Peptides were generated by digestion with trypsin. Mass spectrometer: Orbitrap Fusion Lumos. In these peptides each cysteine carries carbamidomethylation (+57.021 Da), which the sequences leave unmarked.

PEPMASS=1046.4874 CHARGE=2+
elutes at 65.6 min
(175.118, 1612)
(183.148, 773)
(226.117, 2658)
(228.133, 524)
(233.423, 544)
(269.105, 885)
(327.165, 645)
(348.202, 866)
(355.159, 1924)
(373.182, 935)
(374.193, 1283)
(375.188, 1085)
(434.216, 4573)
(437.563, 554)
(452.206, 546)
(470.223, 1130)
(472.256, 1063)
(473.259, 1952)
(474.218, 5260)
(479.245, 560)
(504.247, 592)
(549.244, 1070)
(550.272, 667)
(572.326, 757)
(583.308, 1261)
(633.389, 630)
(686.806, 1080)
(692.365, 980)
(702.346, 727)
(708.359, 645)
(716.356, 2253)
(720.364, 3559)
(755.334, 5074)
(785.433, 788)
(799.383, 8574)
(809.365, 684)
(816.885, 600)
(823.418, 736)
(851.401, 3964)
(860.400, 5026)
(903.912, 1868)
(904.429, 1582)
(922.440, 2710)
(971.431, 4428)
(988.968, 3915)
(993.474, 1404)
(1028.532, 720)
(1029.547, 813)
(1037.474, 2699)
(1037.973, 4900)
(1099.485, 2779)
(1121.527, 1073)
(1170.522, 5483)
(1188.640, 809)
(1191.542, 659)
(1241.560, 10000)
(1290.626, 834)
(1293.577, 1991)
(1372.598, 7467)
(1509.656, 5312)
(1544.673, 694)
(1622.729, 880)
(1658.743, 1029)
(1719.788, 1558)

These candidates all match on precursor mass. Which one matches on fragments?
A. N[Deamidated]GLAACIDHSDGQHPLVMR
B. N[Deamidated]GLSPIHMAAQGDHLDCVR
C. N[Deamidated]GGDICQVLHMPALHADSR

Answer: B (N[Deamidated]GLSPIHMAAQGDHLDCVR). Matched b and y ions by option: 3 for A, 26 for B and 2 for C.

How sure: high, 99%
Peak labels: 175.118: y1 | 269.105: int(HM) | 348.202: int(PIH) | 355.159: b4-H2O | 434.216: y3 | 452.206: b5-H2O | 470.223: b5 | 549.244: y4 | 583.308: b6 | 686.806: y12^2+ | 692.365: a7 | 702.346: b7-H2O | 720.364: b7 | 755.334: y13^2+ | 799.383: y6 | 851.401: b8 | 860.400: y15^2+ | 903.912: y16^2+ | 904.429: b9-H2O | 922.440: b9 | 971.431: y8 | 988.968: y18^2+ | 993.474: b10 | 1037.474: prec-H2O^2+ | 1037.973: prec-NH3^2+ | 1099.485: y9 | 1121.527: b11 | 1170.522: y10 | 1241.560: y11 | 1293.577: b13 | 1372.598: y12 | 1509.656: y13 | 1622.729: y14 | 1658.743: b16 | 1719.788: y15